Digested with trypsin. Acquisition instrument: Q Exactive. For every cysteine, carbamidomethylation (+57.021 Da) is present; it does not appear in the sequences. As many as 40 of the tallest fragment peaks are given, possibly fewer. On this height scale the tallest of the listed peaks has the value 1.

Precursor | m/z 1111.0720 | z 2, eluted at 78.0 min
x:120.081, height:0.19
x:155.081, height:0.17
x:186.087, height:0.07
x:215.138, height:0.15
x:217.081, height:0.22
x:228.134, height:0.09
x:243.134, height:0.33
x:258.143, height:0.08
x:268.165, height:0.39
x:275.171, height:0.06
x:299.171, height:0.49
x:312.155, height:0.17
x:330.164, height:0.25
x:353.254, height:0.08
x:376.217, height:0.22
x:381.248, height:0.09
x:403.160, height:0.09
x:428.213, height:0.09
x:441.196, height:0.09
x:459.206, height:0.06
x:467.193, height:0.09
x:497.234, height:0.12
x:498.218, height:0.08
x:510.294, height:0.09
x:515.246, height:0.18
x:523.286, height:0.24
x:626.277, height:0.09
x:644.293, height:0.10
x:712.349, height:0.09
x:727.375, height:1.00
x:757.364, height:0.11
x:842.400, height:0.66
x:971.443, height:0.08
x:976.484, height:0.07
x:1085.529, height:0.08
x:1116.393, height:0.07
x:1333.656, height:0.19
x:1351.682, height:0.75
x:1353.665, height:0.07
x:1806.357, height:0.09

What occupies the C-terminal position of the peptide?
Lysine [K].

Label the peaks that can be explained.
y2 +QK at 275.171 | y3 +T at 376.217 | y4 +F at 523.286 | y6 +GF at 727.375 | y7 +N[Deamidated] at 842.400 | y8 +E at 971.443 | y12 at 1351.682 | b2 +LE at 243.134 | b3 +S at 330.164 | b4 +E at 459.206 | b7 +LNA at 757.364 | y2-NH3 at 258.143 | b3-H2O at 312.155 | b4-H2O at 441.196 | a2 at 215.138 | int. PG at 155.081 | int. NA at 186.087 | int. ES at 217.081 | int. LN at 228.134 | int. IPG at 268.165 | int. LNA at 299.171 | int. IPGI at 381.248 | int. ELNA at 428.213 | int. N[Deamidated]GFF at 467.193 | int. PGIIE at 510.294 | immonium F at 120.081

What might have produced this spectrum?
LESELNAIPGIIEN[Deamidated]GFFTQK (0.99)